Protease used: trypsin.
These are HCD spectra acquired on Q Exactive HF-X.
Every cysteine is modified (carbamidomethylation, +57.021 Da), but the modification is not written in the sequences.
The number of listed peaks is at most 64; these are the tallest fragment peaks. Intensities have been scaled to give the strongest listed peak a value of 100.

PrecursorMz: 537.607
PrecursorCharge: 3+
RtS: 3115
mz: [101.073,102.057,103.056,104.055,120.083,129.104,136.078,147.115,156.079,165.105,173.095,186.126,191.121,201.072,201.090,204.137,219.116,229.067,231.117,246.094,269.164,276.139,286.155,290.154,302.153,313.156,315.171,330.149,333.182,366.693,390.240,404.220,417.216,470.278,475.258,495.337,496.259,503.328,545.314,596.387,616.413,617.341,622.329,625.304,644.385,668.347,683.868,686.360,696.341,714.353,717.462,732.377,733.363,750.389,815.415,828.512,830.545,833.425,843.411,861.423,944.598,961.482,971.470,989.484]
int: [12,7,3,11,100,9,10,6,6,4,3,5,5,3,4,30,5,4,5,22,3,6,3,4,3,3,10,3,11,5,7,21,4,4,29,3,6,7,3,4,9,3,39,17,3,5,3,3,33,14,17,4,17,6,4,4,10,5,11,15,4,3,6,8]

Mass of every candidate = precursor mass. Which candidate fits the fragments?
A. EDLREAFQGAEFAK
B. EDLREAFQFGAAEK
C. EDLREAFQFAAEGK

The peptide is EDLREAFQFAAEGK (C). Counting the matched b and y ions gives 7 for A, 8 for B and 11 for C.

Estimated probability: 0.99
Matched peaks: 147.115: y1, 204.137: y2, 333.182: y3, 404.220: y4, 475.258: y5, 622.329: y6, 750.389: y7, 683.868: y12²⁺, 714.353: b6, 861.423: b7, 989.484: b8, 129.104: y1-H2O, 186.126: y2-H2O, 315.171: y3-H2O, 732.377: y7-H2O, 733.363: y7-NH3, 366.693: y7-H2O²⁺, 496.259: b4-H2O, 625.304: b5-H2O, 313.156: b5-H2O²⁺, 696.341: b6-H2O, 843.411: b7-H2O, 971.470: b8-H2O, 102.057: a1, 686.360: a6, 833.425: a7, 961.482: a8, 173.095: int. EA-CO, 191.121: int. AF-CO, 201.090: int. EA, 219.116: int. AF, 276.139: int. FQ, 286.155: int. RE, 290.154: int. FAA, 470.278: int. LREA, 101.073: imm. Q, 120.083: imm. F
Likely interfering peptide: MNITIISVGK [z=2] - 246.094: b2, 390.240: y4, 503.328: y5, 616.413: y6, 717.462: y7, 830.545: y8, 944.598: y9